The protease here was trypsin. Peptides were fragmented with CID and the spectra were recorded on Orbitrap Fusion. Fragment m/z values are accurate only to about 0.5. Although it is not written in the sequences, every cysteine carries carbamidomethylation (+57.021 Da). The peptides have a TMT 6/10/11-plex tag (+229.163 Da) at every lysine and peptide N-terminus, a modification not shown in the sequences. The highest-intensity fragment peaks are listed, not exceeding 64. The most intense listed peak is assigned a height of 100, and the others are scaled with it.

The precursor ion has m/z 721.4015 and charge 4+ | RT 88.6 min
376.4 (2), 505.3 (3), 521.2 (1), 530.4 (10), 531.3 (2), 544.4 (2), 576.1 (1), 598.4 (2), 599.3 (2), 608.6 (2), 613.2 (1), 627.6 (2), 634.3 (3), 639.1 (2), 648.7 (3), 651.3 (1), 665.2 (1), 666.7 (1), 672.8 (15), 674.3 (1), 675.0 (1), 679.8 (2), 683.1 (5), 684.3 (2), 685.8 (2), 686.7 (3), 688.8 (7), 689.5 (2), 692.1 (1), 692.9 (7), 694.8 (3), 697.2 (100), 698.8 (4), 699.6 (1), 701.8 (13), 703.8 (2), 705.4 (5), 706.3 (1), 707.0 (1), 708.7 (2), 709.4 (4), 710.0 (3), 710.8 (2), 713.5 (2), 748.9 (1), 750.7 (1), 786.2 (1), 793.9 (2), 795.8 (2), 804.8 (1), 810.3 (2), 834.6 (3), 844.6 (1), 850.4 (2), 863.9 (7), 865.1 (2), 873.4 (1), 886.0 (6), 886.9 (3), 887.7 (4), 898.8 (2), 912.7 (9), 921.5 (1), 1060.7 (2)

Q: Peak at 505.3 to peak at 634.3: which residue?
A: Observed 129.0, residue mass 129.0, matched to glutamate (E).

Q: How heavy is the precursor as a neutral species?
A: 2881.577 Da [(m/z − 1.00728) × 4].

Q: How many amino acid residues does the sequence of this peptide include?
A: It contains 16 residues.

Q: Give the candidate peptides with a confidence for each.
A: KEGS(+79.97)KEFIHPQSIEEK, good

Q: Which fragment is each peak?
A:
697.2 → precursor-H3PO4(4+)
530.4 → y7(2+) or b8-H3PO4(3+)
912.7 → b9(2+)
863.9 → b9-H3PO4(2+)
634.3 → y3
834.6 → y5
505.3 → y2

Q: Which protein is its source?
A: Arginyl-tRNA--protein transferase 1 (Ate1, Q9Z2A5), residues 163 to 178.

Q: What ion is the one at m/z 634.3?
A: The ion y3 accounts for m/z 634.3: the last 3 residues (EEK), charge 1+.